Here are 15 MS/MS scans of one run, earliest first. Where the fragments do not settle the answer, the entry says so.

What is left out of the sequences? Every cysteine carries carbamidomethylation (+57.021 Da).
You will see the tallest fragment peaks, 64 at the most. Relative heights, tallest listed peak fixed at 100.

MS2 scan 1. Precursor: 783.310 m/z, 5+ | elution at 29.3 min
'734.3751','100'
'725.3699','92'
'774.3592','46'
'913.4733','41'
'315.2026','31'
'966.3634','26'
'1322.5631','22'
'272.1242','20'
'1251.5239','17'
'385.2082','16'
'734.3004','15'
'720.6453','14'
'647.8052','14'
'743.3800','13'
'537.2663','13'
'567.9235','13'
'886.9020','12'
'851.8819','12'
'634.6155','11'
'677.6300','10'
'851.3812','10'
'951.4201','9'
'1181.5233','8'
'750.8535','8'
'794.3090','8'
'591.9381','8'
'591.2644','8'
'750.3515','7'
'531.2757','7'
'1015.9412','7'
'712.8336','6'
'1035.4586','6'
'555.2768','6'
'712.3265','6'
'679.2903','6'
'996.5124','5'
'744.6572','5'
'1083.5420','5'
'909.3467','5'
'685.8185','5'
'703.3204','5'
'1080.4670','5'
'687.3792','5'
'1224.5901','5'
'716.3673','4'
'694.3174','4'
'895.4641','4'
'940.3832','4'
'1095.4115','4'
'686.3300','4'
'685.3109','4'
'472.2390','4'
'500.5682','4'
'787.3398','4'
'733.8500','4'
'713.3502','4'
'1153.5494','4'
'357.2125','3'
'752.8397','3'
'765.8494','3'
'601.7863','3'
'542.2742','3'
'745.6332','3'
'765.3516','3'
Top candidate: unknown

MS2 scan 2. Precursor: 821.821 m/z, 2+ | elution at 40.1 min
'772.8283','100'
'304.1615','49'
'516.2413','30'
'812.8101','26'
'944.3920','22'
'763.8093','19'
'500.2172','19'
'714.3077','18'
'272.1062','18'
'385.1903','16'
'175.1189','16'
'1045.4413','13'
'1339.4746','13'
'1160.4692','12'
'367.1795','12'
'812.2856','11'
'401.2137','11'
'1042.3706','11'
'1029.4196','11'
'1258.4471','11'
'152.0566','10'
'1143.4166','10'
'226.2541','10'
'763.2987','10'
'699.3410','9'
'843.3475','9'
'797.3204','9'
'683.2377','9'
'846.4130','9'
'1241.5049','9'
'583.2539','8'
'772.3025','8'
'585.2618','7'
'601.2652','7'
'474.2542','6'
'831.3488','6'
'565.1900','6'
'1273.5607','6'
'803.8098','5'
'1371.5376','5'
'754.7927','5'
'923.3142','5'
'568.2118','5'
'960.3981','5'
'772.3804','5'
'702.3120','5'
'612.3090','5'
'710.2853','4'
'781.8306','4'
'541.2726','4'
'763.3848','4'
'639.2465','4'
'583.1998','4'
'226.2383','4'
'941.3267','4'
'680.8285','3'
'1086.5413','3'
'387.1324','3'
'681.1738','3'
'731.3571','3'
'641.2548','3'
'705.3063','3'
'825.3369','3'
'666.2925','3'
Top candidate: not identified

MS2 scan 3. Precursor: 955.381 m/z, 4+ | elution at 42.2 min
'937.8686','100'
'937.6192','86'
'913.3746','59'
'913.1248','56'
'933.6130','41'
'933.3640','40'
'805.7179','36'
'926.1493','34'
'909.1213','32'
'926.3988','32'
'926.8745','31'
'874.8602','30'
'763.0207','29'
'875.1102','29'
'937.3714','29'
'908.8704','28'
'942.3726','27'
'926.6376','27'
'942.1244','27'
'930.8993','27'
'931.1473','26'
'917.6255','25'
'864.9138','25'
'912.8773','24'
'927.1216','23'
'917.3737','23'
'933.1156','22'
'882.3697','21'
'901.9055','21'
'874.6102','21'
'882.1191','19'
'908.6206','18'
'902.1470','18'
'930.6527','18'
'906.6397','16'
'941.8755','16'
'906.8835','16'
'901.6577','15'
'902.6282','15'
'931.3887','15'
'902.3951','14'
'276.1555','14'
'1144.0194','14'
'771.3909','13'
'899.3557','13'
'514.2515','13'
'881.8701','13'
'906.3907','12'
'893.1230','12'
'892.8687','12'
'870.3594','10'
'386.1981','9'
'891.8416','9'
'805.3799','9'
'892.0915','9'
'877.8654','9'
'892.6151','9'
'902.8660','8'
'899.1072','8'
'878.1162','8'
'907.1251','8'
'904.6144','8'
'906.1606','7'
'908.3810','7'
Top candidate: no reliable match

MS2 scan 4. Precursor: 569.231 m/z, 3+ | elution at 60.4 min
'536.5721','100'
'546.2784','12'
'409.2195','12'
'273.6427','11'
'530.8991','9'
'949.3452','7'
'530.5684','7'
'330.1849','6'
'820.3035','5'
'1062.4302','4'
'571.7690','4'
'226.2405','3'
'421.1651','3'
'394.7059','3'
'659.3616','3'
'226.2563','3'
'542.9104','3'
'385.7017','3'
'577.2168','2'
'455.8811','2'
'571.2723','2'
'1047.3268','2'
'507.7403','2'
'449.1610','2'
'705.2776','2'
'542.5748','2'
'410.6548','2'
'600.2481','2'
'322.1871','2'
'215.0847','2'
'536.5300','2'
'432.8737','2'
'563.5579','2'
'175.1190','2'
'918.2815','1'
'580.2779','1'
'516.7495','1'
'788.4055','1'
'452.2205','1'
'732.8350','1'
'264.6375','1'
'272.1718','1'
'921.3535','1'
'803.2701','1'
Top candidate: READDGLEKLDS[Phospho]PT[Phospho]
Est. probability: 0.25
Other possibilities: none
Fragment assignments: y6 at 820.30, y6(2+) at 410.65, y7 at 949.35, y8 at 1062.43, y6-NH3 at 803.27, parent-H3PO4(3+) at 536.57, parent-NH3(3+) at 563.56

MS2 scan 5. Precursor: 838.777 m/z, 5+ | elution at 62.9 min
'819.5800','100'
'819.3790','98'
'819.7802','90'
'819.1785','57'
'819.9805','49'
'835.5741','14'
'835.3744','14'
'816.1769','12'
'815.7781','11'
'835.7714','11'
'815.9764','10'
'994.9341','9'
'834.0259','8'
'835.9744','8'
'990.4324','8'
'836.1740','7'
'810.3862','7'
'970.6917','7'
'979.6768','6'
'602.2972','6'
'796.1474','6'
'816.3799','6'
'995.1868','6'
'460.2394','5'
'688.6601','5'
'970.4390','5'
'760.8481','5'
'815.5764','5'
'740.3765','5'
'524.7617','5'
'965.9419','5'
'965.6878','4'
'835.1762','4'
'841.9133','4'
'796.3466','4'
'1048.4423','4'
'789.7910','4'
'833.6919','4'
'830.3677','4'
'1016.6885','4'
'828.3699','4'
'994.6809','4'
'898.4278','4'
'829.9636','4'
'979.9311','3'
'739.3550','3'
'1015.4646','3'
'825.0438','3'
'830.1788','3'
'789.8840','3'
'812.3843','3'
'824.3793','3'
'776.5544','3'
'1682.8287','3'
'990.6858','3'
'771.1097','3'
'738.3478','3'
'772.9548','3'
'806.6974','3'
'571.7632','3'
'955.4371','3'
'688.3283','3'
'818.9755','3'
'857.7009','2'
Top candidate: no peptide assigned

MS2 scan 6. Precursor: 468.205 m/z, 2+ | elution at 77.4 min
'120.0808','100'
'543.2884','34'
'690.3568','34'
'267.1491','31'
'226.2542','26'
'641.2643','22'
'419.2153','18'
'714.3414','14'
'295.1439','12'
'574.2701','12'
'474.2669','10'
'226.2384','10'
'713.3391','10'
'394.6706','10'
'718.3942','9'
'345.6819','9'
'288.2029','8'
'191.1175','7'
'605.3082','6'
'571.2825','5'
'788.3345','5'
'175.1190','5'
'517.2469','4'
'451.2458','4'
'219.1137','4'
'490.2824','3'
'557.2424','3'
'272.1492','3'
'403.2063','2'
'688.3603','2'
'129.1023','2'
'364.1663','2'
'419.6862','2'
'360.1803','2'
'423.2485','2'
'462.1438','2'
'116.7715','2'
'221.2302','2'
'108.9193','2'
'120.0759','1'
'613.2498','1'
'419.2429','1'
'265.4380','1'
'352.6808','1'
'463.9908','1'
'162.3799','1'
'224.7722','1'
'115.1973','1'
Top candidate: FFS[Phospho]GELR
Est. probability: 0.80
Other possibilities: none
Fragment assignments: y1 at 175.12, y2 at 288.20, y4 at 474.27, y5 at 641.26, y6 at 788.33, y6(2+) at 394.67, b2 at 295.14, b3 at 462.14, y5-H3PO4 at 543.29, y5-H3PO4(2+) at 272.15, y6-H3PO4 at 690.36, y6-H3PO4(2+) at 345.68, b3-H3PO4 at 364.17, a2 at 267.15, parent-H3PO4(2+) at 419.22, imm F at 120.08

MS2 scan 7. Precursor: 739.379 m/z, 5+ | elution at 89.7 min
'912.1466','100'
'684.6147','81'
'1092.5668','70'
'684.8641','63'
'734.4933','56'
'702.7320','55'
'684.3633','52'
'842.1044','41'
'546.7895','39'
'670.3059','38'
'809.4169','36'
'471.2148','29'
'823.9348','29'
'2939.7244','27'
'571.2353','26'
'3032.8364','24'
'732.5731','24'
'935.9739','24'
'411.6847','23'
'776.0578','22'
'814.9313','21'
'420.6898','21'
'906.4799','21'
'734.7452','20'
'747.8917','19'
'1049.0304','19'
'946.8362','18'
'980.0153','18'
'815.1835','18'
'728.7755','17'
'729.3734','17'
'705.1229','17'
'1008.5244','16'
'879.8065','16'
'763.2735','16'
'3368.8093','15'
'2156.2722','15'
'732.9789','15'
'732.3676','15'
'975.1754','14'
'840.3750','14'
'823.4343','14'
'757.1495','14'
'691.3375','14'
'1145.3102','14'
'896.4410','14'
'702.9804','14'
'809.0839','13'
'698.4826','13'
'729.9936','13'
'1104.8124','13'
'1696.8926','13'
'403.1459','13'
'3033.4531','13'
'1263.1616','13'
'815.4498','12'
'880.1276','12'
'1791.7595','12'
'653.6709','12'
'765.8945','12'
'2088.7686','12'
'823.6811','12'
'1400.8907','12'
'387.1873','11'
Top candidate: AEDSPAVTSTPLVVTEHPVEPTTELPVEHPEEKK
Est. probability: 0.90
Other possibilities: none
Fragment assignments: y7 at 896.44, y9 at 1092.57, y9(2+) at 546.79, y17(2+) at 980.02, y17(3+) at 653.67, y20(3+) at 776.06, y21(3+) at 809.08, y22(3+) at 842.10, y23(3+) at 879.81, y24(3+) at 912.15, y27(3+) at 1008.52, b4 at 403.15, b6 at 571.24, b7 at 670.31, b9-H2O at 840.38, EEK internal at 387.19, y21(3+)+i at 809.42

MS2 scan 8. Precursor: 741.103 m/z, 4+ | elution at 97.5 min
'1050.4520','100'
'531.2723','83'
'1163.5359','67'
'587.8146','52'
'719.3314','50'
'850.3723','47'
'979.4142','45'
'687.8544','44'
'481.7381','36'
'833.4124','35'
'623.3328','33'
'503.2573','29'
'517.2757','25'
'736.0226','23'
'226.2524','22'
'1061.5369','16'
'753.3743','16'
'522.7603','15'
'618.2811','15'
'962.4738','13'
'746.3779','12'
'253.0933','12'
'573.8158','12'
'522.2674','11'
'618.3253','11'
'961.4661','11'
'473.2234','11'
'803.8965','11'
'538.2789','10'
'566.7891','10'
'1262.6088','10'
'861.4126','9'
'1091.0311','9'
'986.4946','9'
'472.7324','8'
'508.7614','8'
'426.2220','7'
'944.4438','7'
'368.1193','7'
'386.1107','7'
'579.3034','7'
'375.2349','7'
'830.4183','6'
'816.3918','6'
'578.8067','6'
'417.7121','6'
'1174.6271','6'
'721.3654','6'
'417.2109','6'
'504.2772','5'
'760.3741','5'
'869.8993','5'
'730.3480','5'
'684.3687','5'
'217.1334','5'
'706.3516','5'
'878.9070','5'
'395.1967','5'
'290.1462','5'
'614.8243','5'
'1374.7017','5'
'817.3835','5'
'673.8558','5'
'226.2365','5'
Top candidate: not identified
Part of the spectrum fits: DHDKPIQQVIAEMTDGGVDR, 3+, precursor 742.03. Ions: b2 at 253.09, y2 at 290.15, b3 at 368.12, y5 at 503.26, y6 at 618.28, b6 at 706.35, y7 at 719.33, y8 at 850.37, b8 at 962.47, y9 at 979.41, y10 at 1050.45, b9 at 1061.54, y11 at 1163.54, b10 at 1174.63, y12 at 1262.61, b12 at 1374.70

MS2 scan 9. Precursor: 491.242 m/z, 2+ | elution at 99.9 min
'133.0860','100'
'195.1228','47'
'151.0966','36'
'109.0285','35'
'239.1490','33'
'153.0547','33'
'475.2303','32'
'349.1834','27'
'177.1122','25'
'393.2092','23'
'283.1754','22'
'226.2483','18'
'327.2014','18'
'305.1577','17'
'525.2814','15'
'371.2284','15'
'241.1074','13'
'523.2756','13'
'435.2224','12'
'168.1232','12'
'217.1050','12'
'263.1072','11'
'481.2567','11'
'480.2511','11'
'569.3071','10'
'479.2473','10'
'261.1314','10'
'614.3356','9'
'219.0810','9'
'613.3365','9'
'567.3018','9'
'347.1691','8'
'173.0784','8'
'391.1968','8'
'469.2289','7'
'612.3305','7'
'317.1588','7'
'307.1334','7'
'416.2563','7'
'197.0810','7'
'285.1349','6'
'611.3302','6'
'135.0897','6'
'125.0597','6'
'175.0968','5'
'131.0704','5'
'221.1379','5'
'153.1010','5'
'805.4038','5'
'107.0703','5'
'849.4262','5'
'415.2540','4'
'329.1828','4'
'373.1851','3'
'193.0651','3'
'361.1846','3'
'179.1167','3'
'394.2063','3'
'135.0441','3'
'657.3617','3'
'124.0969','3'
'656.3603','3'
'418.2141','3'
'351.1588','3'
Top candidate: none found

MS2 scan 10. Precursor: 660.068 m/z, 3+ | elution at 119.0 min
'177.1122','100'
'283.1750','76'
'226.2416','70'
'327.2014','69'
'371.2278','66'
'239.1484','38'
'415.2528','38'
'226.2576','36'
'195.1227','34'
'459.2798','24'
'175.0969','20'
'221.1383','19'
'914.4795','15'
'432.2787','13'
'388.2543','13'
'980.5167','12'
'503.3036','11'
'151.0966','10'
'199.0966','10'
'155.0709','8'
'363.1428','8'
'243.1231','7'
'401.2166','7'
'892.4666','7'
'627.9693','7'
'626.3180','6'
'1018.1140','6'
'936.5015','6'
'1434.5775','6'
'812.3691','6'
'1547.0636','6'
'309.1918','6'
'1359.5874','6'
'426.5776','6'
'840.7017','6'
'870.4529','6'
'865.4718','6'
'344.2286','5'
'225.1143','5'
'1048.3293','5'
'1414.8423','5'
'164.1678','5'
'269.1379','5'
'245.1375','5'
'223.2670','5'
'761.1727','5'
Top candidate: not identified

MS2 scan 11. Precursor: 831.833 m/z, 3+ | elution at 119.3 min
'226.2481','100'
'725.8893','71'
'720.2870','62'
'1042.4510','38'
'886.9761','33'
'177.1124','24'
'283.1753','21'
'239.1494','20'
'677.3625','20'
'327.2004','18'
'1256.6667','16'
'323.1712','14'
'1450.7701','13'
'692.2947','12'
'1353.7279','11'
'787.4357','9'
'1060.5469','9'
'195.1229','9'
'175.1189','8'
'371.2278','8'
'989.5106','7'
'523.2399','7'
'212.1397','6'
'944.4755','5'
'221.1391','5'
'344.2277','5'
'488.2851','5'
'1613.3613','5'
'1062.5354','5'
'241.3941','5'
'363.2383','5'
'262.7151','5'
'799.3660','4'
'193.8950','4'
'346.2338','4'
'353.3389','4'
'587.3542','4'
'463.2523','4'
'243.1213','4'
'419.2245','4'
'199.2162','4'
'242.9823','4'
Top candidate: unknown

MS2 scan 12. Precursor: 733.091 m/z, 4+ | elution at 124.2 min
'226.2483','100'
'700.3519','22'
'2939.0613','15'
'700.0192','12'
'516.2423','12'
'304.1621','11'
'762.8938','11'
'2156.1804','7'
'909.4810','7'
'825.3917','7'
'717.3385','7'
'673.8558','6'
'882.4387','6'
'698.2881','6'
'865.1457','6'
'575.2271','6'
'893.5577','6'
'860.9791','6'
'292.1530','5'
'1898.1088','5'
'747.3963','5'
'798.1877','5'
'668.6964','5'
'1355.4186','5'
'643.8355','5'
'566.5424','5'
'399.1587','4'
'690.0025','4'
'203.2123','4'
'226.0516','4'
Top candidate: unassigned

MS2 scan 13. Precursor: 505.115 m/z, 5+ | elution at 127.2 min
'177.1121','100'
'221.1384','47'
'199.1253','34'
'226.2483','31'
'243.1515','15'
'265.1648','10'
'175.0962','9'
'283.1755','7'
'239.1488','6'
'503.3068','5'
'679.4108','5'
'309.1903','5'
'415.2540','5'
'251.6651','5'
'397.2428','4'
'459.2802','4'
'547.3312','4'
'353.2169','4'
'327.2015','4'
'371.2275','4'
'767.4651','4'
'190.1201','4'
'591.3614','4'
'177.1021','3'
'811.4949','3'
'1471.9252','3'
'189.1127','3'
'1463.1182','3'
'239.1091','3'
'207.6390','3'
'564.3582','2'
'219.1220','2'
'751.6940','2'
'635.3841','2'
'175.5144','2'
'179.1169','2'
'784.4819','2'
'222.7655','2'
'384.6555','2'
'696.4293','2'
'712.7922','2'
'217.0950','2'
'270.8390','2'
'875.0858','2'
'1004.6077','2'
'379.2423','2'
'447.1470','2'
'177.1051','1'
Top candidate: none found

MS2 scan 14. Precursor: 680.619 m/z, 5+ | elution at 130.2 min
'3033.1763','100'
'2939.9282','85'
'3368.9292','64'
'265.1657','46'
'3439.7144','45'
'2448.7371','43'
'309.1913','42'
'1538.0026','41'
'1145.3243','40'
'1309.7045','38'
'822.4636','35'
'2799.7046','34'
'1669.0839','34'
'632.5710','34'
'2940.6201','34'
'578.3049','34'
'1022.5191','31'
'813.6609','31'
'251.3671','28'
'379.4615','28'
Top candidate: not identified

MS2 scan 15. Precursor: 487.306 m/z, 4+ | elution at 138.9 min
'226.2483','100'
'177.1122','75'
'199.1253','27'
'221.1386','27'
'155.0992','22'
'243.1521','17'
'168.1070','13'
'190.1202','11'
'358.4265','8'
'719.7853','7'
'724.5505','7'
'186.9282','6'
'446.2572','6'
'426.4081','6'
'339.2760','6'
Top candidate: none found

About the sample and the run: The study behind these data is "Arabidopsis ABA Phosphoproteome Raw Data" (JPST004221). Taxon: Arabidopsis thaliana. Recorded for this sample: strain: Col-0; genotype: wild type; material: root; treatment: abscisic acid (ABA); dose: 50 µM; time: 0 min; extract: phosphopeptide enrichment (HAMMOC). Protease used: trypsin. Fragmentation by HCD; spectra measured on Q Exactive.